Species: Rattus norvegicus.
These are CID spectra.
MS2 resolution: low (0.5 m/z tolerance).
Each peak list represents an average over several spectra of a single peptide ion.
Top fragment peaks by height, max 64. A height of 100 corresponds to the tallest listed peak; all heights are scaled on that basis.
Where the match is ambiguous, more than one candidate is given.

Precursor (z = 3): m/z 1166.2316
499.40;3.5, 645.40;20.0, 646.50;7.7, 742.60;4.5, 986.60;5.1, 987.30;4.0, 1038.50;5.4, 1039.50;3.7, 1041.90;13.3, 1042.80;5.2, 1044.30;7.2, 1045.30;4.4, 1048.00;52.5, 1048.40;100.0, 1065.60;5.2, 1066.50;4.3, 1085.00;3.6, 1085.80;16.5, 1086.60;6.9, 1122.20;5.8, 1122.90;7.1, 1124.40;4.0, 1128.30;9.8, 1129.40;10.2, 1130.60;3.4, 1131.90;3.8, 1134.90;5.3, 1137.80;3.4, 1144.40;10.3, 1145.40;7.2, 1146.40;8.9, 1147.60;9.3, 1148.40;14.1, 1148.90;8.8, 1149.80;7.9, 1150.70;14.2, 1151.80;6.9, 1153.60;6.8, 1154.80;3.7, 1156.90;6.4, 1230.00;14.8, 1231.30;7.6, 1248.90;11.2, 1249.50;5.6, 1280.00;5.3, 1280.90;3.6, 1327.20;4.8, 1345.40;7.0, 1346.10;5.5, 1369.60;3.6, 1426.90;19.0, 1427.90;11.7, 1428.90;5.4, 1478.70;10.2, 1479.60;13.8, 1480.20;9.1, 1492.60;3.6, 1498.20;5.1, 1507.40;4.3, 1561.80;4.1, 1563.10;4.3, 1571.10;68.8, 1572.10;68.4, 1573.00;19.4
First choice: DQIPSPGLMVFPKPPTALDYTYSMSDPHTYK, 90%
Modified residues: none; Cleavages seen: 8 of 30
Fragment ions: 645.40 y5; 646.50 y5 isotope; 1038.50 b10; 1039.50 b10 isotope; 1048.00 y28 3+; 1048.40 y9-NH3; 1065.60 y9; 1066.50 y9 isotope; 1128.30 y30 3+; 1147.60 y20-H2O 2+; 1230.00 y21 2+; 1345.40 y23 2+; 1426.90 b26 2+; 1478.70 y26 2+; 1492.60 y12; 1571.10 y28 2+